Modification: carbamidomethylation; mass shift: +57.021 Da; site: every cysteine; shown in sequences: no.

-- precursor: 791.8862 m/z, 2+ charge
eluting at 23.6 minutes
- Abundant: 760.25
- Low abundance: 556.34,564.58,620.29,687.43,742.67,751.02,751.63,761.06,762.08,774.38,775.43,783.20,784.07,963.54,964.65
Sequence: KQM(ox)TDFENELRR (60%); or something unlisted (40%)
Identified fragments: 620.29 -> b5; 687.43 -> y5; 783.20 -> precursor-H2O²⁺; 963.54 -> y7; 964.65 -> y7 iso1

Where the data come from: In terms of species, the sample is from Verticillium longisporum. Sample details: strain: Vl43; material: culture supernatant (exoproteome); medium: simulated xylem medium; time: 4 days in test medium after 4 days pre-culture. Protease for the digest: trypsin. Setup: LTQ Orbitrap Velos, CID. Expect fragment mass errors of up to 0.5 m/z.